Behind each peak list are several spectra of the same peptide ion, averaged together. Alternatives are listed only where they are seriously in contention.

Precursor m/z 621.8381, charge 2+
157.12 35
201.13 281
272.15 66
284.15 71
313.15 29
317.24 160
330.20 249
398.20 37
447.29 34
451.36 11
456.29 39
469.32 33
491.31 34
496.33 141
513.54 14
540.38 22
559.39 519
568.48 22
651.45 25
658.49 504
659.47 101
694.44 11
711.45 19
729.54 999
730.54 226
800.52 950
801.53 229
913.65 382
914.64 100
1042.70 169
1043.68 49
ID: EAELAAVLEAAR
Reliability: firm
Molecular formula: C53H91N15O19; Intensity explained: 92%; Cleavages seen: 7 of 11; Order taken from the database: E1-A2, L8-E9, A10-R12
Annotation:
317.24  y3
559.39  y5
658.49  y6
729.54  y7
800.52  y8
913.65  y9
1042.70  y10
201.13  b2
330.20  b3
157.12  y1-H2O
711.45  y7-H2O
313.15  b3-NH3
496.33  b5-H2O
659.47  y6+i
730.54  y7+i
801.53  y8+i
914.64  y9+i
1043.68  y10+i

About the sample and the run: The sample material stems from Zea mays. Fragmentation | HCD. Expect fragment mass errors of up to 0.5 m/z.